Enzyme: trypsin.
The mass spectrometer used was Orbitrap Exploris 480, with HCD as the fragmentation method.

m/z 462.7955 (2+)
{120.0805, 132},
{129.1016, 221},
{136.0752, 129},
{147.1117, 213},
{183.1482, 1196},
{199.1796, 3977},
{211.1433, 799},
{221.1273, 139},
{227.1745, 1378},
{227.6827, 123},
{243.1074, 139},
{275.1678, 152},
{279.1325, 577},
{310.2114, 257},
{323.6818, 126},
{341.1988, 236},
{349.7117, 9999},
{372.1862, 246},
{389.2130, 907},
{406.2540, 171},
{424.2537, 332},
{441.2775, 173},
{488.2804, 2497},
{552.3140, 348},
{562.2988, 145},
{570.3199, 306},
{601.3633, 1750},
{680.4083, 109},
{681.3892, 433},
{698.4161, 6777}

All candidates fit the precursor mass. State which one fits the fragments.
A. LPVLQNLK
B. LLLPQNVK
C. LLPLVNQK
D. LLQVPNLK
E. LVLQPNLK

Candidate C. Matched b and y ions per candidate: 4 for A, 6 for B, 9 for C, 5 for D and 2 for E.

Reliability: 99%
Ion assignments:
147.11,y1 +K
275.17,y2 +Q
389.21,y3 +N
488.28,y4 +V
601.36,y5 +L
698.42,y6 +P
349.71,y6(2+)
406.25,y7(2+) +L
227.17,b2 +LL
129.10,y1-H2O
372.19,y3-NH3
681.39,y6-NH3
341.20,y6-NH3(2+)
199.18,a2
183.15,internal LP-CO
211.14,internal LP
243.11,internal NQ
310.21,internal PLV
424.25,internal PLVN
552.31,internal PLVNQ